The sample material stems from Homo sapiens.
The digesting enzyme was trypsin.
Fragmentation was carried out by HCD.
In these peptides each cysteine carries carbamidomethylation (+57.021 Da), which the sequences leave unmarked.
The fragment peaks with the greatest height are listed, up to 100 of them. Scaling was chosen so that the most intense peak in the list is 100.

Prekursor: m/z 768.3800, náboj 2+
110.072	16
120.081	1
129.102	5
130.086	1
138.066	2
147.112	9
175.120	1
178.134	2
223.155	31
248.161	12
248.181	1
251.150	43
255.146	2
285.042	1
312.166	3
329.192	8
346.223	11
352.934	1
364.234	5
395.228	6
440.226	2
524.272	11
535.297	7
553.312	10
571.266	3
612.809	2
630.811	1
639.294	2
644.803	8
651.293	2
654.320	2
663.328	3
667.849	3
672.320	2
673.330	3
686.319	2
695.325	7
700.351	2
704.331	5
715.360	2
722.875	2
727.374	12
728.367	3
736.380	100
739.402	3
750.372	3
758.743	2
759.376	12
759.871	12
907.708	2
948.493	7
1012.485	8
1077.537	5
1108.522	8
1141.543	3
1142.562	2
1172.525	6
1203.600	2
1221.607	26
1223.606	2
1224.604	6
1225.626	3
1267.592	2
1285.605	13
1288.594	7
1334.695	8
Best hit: HLLTM(+15.99)REDEFTK
Certainty: confident
Modified residues: oxidation on M5 | Elemental formula: C66H106N18O22S | Calculated mass: 1534.7450 Da | Precursor error: +0.3 ppm | Matched intensity: 80%
Assignments: 110.072 = immonium H; 120.081 = immonium F; 129.102 = y1-H2O; 130.086 = y1-NH3; 147.112 = y1; 223.155 = a2; 248.161 = y2; 251.150 = b2; 346.223 = b3-H2O; 364.234 = b3; 395.228 = y3; 440.226 = b7-H2O^2+; 524.272 = y4; 571.266 = b9^2+; 639.294 = y5; 644.803 = b10^2+; 686.319 = b11-H2O^2+; 695.325 = b11^2+; 736.380 = precursor-CH4SO^2+; 759.376 = precursor-H2O^2+; 759.871 = precursor-NH3^2+; 948.493 = b8-CH4SO; 1012.485 = b8; 1077.537 = b9-CH4SO; 1108.522 = y9-CH4SO; 1172.525 = y9; 1221.607 = y10-CH4SO; 1224.604 = b10-CH4SO; 1267.592 = y10-H2O; 1285.605 = y10; 1288.594 = b10; 1334.695 = y11-CH4SO